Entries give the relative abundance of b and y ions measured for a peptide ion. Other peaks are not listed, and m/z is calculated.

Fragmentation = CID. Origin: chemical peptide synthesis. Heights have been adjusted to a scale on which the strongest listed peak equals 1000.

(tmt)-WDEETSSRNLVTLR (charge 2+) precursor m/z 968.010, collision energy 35
[
389.251 , 40 = y3
416.250 , 40 = b1
488.319 , 40 = y4
531.276 , 550 = b2
573.833 , 80 = y10^2
601.403 , 70 = y5
610.791 , 20 = b8^2
638.354 , 110 = y11^2
660.319 , 190 = b3
667.812 , 30 = b9^2
702.876 , 1000 = y12^2
715.446 , 170 = y6
724.354 , 60 = b10^2
760.389 , 100 = y13^2
773.889 , 80 = b11^2
789.362 , 250 = b4
824.412 , 130 = b12^2
871.547 , 80 = y7
880.954 , 260 = b13^2
890.409 , 530 = b5
958.579 , 490 = y8
977.441 , 20 = b6
1045.611 , 30 = y9
1064.473 , 20 = b7
1146.659 , 160 = y10
1220.574 , 60 = b8
1275.702 , 80 = y11
1334.617 , 40 = b9
1404.744 , 200 = y12
1447.702 , 20 = b10
1519.771 , 10 = y13
1546.770 , 50 = b11
1647.818 , 20 = b12
1760.902 , 150 = b13
]

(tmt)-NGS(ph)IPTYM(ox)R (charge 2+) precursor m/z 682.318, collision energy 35
[
322.154 , 40 = y2
344.213 , 140 = b1
401.235 , 90 = b2
482.204 , 10 = y7^2
485.218 , 70 = y3
568.233 , 100 = b3
586.265 , 50 = y4
778.370 , 50 = b5
796.402 , 1000 = y6
879.417 , 30 = b6
963.401 , 30 = y7
1020.422 , 40 = y8
1042.481 , 40 = b7
1189.516 , 90 = b8
]

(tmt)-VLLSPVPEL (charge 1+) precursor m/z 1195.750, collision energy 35
[
358.197 , 30 = y3
442.323 , 190 = b2
554.318 , 30 = y5
555.407 , 320 = b3
641.350 , 30 = y6
642.439 , 590 = b4
739.492 , 50 = b5
838.560 , 1000 = b6
867.519 , 20 = y8
1064.655 , 270 = b8
]

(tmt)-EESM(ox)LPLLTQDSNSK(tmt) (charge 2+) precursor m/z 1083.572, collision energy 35
[
664.383 , 667 = y4
722.323 , 333 = b4
779.410 , 167 = y5
835.407 , 500 = b5
1008.516 , 500 = y7
1121.600 , 167 = y8
1158.628 , 167 = b8
1331.737 , 1000 = y10
1502.761 , 333 = b11
]

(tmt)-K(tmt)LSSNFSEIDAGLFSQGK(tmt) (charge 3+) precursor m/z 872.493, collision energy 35
[
376.276 , 364 = y1
433.297 , 91 = y2
561.356 , 182 = y3
611.863 , 273 = b7^2
648.388 , 364 = y4
676.385 , 273 = b8^2
700.512 , 273 = b2
732.927 , 273 = b9^2
787.544 , 182 = b3
790.440 , 545 = b10^2
795.456 , 455 = y5
814.430 , 182 = y13^2
825.959 , 364 = b11^2
854.470 , 1000 = b12^2
908.540 , 91 = y6
911.012 , 636 = b13^2
965.562 , 182 = y7
984.546 , 364 = b14^2
1028.062 , 182 = b15^2
1036.599 , 182 = y8
1092.091 , 182 = b16^2
1120.602 , 182 = b17^2
1151.626 , 91 = y9
1222.720 , 182 = b7
]

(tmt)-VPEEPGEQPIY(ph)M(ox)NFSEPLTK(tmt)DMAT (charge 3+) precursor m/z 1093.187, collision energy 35
[
329.239 , 195 = b1
437.170 , 49 = y4
553.310 , 317 = y8^2
555.334 , 146 = b3
617.831 , 73 = y9^2
661.347 , 49 = y10^2
684.377 , 756 = b4
791.903 , 49 = y12^2
794.428 , 171 = y5
838.451 , 98 = b6
865.421 , 195 = y13^2
895.476 , 220 = y6
967.493 , 488 = b7
986.935 , 561 = y14^2
1008.560 , 73 = y7
1043.477 , 463 = y15^2
1095.552 , 390 = b8
1105.612 , 1000 = y8
1156.033 , 146 = y17^2
1192.605 , 49 = b9
1220.554 , 24 = y18^2
1234.655 , 220 = y9
1297.592 , 439 = y20^2
1305.689 , 488 = b10
1321.687 , 439 = y10
1421.195 , 244 = b20^2
1468.755 , 24 = y11
1475.161 , 390 = y23^2
1478.708 , 171 = b21^2
1548.719 , 220 = b11
1582.798 , 49 = y12
1695.754 , 73 = b12
1729.834 , 24 = y13
1956.865 , 73 = b14
]

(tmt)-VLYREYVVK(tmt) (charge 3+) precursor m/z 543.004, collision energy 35
[
238.176 , 20 = y2^2
329.239 , 160 = b1
376.276 , 630 = y1
381.247 , 410 = b4^2
433.763 , 20 = y5^2
442.323 , 220 = b2
445.768 , 170 = b5^2
475.344 , 940 = y2
511.813 , 60 = y6^2
527.300 , 220 = b6^2
574.413 , 390 = y3
576.834 , 180 = b7^2
593.345 , 150 = y7^2
605.386 , 180 = b3
626.369 , 290 = b8^2
649.887 , 320 = y8^2
737.476 , 1000 = y4
866.518 , 210 = y5
890.530 , 10 = b5
1152.661 , 60 = b7
1251.730 , 30 = b8
]

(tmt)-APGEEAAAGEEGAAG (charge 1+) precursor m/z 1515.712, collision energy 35
[
455.282 , 10 = b3
584.324 , 210 = b4
590.242 , 20 = y7
661.279 , 30 = y8
713.367 , 380 = b5
732.316 , 30 = y9
784.404 , 480 = b6
803.353 , 30 = y10
855.441 , 600 = b7
926.478 , 650 = b8
983.500 , 320 = b9
1112.542 , 740 = b10
1215.512 , 990 = y14
1241.585 , 820 = b11
1298.606 , 400 = b12
1369.643 , 1000 = b13
1440.680 , 890 = b14
]

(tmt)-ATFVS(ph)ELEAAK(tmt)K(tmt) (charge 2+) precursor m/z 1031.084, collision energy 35
[
376.276 , 40 = y1
402.255 , 10 = b2
549.323 , 20 = b3
648.392 , 40 = b4
707.391 , 20 = y8^2
733.534 , 40 = y2
756.926 , 20 = y9^2
804.571 , 130 = y3
843.449 , 1000 = b11^2
875.608 , 110 = y4
880.984 , 10 = y11^2
944.433 , 20 = b6
1004.650 , 40 = y5
1117.734 , 30 = y6
1186.559 , 20 = b8
1246.777 , 30 = y7
1413.776 , 10 = y8
]

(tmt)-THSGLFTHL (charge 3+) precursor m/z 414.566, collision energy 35
[
132.102 , 100 = y1
234.642 , 633 = b2^2
259.142 , 33 = y4^2
269.161 , 333 = y2
278.158 , 567 = b3^2
306.669 , 600 = b4^2
315.684 , 167 = y5^2
331.218 , 133 = b1
344.195 , 233 = y6^2
363.211 , 600 = b5^2
387.711 , 567 = y7^2
436.745 , 233 = b6^2
456.240 , 167 = y8^2
468.277 , 1000 = b2
487.269 , 367 = b7^2
517.277 , 900 = y4
555.798 , 933 = b8^2
612.330 , 100 = b4
630.361 , 333 = y5
687.382 , 433 = y6
725.414 , 33 = b5
774.414 , 267 = y7
]

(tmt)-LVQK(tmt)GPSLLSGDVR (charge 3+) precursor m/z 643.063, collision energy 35
[
274.187 , 400 = y2
343.254 , 82 = b1
442.323 , 71 = b2
464.323 , 106 = b4^2
492.834 , 82 = b5^2
533.268 , 35 = y5
541.360 , 12 = b6^2
570.381 , 59 = b3
584.876 , 94 = b7^2
646.352 , 12 = y6
679.404 , 59 = y11^2
697.960 , 118 = b9^2
741.476 , 71 = b10^2
743.433 , 59 = y12^2
759.436 , 24 = y7
769.987 , 35 = b11^2
792.967 , 118 = y13^2
827.501 , 1000 = b12^2
846.468 , 12 = y8
877.035 , 94 = b13^2
927.639 , 24 = b4
943.521 , 47 = y9
984.661 , 12 = b5
1000.542 , 59 = y10
]